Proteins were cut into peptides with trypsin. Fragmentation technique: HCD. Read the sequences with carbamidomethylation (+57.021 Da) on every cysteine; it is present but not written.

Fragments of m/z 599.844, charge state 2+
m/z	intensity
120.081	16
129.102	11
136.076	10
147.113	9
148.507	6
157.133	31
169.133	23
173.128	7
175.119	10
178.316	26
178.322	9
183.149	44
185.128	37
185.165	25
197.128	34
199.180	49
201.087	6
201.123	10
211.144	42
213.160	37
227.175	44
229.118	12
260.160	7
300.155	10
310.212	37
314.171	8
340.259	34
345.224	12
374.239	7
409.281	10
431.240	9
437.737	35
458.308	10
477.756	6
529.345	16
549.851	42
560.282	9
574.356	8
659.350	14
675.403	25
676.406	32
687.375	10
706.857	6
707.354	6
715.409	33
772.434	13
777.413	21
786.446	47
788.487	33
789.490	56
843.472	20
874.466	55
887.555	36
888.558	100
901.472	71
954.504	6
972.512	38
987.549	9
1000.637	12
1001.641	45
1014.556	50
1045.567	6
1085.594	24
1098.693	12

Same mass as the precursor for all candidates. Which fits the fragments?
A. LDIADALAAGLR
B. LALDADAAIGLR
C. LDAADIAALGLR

LALDADAAIGLR, choice B.

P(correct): 0.99
Ion assignments:
a2+ 157.13
y1+ 175.12
b2+ 185.13
int. ALD 300.16
y3+ 345.22
y4+ 458.31
y5+ 529.35
y7+ 715.41
y8+ 786.45
y9+ 901.47
y10+ 1014.56
y11+ 1085.59
Apparently also in the isolation window: VPIVITSLGAVK, 2+, precursor 598.89. Ions: y1+ 147.11, b2+ 197.13, b3+ 310.21, y4+ 374.24, b4+ 409.28, y6+ 574.36, y7+ 675.40, y8+ 788.49, y9+ 887.56, y10+ 1000.64